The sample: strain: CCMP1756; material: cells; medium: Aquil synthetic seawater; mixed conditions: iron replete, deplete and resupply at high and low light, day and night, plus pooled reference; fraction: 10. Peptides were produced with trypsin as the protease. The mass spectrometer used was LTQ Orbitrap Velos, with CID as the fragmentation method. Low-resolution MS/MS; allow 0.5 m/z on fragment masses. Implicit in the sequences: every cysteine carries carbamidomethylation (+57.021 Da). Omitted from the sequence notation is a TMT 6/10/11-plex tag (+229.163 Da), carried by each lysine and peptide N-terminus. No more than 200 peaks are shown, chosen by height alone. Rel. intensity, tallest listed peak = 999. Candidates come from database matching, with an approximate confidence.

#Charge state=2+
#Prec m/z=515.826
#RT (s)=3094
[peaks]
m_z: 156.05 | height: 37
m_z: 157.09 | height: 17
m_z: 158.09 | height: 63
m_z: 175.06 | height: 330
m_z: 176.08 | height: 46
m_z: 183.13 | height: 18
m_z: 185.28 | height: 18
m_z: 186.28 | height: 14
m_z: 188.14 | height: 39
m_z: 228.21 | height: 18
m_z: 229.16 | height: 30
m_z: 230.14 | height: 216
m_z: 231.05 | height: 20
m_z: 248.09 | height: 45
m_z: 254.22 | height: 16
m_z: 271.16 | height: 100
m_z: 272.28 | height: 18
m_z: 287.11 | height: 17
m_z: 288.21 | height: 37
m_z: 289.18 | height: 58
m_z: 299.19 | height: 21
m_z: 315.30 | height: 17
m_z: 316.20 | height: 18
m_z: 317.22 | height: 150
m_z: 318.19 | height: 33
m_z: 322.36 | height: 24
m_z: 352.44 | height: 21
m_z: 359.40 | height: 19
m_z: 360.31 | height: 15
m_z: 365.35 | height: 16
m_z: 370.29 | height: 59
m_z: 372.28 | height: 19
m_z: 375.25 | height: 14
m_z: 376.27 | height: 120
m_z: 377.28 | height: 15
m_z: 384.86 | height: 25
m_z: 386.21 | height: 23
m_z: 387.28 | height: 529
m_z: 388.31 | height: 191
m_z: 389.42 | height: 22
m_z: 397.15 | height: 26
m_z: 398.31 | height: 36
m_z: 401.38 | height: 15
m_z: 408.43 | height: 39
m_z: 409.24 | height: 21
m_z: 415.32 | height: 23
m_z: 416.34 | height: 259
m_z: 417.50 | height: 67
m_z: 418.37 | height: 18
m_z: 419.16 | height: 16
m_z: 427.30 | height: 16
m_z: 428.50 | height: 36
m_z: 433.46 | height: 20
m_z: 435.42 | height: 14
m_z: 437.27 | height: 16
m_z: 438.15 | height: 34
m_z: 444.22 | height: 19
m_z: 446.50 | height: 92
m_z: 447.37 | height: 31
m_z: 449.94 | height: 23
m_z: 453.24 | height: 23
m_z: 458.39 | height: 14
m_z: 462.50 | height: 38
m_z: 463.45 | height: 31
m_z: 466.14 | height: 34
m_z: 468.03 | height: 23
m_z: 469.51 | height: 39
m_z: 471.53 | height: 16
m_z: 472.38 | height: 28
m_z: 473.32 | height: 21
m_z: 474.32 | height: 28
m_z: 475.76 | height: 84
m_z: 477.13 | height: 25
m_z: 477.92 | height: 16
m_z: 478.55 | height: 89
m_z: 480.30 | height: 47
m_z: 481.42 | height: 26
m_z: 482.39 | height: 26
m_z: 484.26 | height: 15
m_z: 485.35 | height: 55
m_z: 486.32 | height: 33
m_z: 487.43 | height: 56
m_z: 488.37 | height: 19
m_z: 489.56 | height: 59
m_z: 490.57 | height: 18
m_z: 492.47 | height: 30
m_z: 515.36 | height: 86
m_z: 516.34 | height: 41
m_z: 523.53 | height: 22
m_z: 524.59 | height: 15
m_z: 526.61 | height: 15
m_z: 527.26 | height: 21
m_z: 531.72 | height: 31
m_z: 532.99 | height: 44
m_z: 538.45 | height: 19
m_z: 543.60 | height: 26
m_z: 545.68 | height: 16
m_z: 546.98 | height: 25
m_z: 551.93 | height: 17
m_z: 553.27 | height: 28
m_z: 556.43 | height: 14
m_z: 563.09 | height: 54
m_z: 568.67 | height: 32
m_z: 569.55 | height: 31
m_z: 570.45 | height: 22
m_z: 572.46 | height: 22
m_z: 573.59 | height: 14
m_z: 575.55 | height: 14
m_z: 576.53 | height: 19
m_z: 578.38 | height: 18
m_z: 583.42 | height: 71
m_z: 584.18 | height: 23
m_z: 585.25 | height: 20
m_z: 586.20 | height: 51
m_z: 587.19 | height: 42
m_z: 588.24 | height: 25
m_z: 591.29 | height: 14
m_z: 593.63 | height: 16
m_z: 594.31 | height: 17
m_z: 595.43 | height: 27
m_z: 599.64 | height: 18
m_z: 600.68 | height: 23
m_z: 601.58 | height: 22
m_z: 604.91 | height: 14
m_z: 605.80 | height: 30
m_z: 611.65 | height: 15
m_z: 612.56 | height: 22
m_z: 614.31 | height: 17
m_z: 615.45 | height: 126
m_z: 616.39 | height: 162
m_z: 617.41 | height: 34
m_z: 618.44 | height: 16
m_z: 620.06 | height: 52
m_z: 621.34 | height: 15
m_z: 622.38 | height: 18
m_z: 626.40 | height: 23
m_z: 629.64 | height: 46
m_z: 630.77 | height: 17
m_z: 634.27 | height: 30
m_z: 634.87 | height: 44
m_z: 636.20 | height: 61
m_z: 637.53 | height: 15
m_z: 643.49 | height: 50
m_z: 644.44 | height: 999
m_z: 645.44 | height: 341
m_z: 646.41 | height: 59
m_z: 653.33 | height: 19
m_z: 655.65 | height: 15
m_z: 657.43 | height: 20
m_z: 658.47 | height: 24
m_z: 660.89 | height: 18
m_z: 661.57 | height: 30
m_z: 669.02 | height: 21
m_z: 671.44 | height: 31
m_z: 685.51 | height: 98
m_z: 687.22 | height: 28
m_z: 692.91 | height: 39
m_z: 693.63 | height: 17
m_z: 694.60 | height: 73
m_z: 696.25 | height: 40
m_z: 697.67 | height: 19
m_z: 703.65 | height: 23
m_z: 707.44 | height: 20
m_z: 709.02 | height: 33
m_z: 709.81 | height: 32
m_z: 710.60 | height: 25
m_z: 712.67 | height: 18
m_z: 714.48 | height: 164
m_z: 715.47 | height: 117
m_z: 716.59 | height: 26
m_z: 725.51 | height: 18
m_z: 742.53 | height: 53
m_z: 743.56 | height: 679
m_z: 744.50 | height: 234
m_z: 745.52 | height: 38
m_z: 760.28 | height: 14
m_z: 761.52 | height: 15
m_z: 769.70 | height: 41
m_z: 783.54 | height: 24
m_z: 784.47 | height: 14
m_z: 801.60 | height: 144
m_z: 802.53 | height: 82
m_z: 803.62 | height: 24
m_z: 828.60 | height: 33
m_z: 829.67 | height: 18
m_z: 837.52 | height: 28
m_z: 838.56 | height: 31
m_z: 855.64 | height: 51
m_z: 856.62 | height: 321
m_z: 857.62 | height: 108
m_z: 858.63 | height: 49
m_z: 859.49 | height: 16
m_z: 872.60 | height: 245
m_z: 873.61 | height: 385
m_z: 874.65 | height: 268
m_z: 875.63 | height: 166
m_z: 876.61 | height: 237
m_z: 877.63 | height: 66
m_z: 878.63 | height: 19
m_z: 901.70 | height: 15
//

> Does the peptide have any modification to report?
None to report.

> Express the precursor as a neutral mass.
1029.637 Da, the result of (m/z minus 1.00728) times 2.

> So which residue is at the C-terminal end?
Arginine (R)

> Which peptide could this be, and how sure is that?
SVVEVLR
ID confidence: 90%

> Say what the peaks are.
  175.06 y1
  288.21 y2
  387.28 y3
  615.45 y5
  714.48 y6
  317.22 b1
  416.34 b2
  644.44 b4
  743.56 b5
  856.62 b6
  271.16 y2-NH3
  398.31 b2-H2O
  626.40 b4-H2O
  838.56 b6-H2O
  487.43 a3
  616.39 a4
  417.50 b2 13C
  645.44 b4 13C
  744.50 b5 13C
  857.62 b6 13C

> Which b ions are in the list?
b1, b2, b4, b5 and b6.

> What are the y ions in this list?
y1, y2, y3, y5 and y6.

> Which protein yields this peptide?
sulfate adenylyltransferase (PCAL00307_LOCUS3003, A0A6S8RHC9), residues 399 to 405.